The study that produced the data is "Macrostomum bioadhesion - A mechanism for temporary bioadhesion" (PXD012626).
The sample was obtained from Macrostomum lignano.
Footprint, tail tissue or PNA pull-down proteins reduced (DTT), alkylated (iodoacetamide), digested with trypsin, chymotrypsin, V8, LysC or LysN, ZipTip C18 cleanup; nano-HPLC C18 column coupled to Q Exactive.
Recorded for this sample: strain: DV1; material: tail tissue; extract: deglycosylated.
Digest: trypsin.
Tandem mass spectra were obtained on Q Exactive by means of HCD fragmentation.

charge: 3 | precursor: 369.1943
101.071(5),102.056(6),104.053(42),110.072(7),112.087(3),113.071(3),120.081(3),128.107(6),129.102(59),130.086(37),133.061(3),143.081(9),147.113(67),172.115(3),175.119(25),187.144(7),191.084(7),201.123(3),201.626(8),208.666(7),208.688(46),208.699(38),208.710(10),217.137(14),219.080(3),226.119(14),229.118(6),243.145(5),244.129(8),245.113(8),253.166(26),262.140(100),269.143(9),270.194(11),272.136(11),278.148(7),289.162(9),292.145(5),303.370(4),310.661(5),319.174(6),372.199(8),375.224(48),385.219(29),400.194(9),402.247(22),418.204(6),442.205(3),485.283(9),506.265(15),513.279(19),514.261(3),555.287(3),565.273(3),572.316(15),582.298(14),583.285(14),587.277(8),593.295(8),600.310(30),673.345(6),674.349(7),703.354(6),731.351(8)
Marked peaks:
147.113	y(1)
262.140	y(2)
375.224	y(3)
506.265	y(4)
593.295	y(5)
270.194	b(2)
385.219	b(3)
513.279	b(4)
600.310	b(5)
731.351	b(6)
129.102	y(1)-H2O
130.086	y(1)-NH3
244.129	y(2)-H2O
245.113	y(2)-NH3
253.166	b(2)-NH3
582.298	b(5)-H2O
583.285	b(5)-NH3
292.145	b(5)-NH3^2
485.283	a(4)
572.316	a(5)
703.354	a(6)
191.084	int(SM-CO)
201.123	int(ID-CO)
219.080	int(SM)
229.118	int(ID)
272.136	int(RD)
400.194	int(RDQ)
101.071	immonium Q
104.053	immonium M
112.087	immonium R-NH3
Proposed sequence: IRDQSMIDK
ID confidence: secure
Precursor mass error: +1.2 ppm
Share of listed intensity explained: 66%
Cleavages seen: 7 of 8
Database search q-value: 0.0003
Observed mass: 1104.561 Da
Order not fixed by the main ion series: I1-R2